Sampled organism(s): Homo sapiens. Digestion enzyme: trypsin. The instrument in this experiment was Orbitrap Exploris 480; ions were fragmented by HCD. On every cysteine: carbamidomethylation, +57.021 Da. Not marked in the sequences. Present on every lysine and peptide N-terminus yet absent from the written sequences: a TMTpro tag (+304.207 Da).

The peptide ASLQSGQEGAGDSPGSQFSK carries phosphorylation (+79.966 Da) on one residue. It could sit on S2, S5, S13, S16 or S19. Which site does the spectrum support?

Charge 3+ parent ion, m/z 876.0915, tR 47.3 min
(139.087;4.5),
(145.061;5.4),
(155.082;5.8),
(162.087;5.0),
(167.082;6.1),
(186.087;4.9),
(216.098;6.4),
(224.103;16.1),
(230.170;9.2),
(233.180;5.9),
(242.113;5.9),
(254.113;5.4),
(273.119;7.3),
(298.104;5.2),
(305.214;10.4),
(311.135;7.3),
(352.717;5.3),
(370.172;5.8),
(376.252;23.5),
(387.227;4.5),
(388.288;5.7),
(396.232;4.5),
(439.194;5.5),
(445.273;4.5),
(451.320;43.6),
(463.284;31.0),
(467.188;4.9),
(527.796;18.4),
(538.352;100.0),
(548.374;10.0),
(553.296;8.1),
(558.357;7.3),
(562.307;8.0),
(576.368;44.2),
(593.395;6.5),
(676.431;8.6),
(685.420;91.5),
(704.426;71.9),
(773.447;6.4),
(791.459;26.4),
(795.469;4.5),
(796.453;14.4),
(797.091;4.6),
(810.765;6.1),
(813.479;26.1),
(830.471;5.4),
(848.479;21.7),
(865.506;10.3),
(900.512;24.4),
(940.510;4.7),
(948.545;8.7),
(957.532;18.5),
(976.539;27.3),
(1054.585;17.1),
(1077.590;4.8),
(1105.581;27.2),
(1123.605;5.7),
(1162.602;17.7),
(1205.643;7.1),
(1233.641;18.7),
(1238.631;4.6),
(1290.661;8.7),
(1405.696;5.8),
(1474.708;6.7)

The modification lies on S13, hence ASLQSGQEGAGDS[Phospho]PGSQFSK. ion(s): y7^2 at 527.796, y5 at 900.512 and y6 at 957.532 | fits: S13 | does not fit: S16. On the basis of y2 at 538.352, y3 at 685.420 and y4 at 813.479, the site that fits is S13, not S19. S13, not S5, is consistent with b5 at 791.459, b7 at 976.539 and b8 at 1105.581.

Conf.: 0.99
Labelled peaks: 451.320 y1, 538.352 y2, 685.420 y3, 813.479 y4, 900.512 y5, 957.532 y6, 1054.585 y7, 527.796 y7^2, 376.252 b1, 463.284 b2, 576.368 b3, 704.426 b4, 791.459 b5, 848.479 b6, 976.539 b7, 1105.581 b8, 1162.602 b9, 1233.641 b10, 1290.661 b11, 1405.696 b12, 795.469 y4-H2O, 796.453 y4-NH3, 940.510 y6-NH3, 1123.605 y8-H3PO4, 562.307 y8-H3PO4^2, 1238.631 y9-H3PO4, 445.273 b2-H2O, 558.357 b3-H2O, 773.447 b5-H2O, 830.471 b6-H2O, 1474.708 b13-H3PO4, 548.374 a3, 676.431 a4, 948.545 a7, 1077.590 a8, 1205.643 a10, 145.061 int. SG, 155.082 int. PG, 186.087 int. GQ, 216.098 int. QS, 224.103 int. PGS-H2O, 242.113 int. PGS, 273.119 int. QSG, 370.172 int. PGSQ, 305.214 whole tag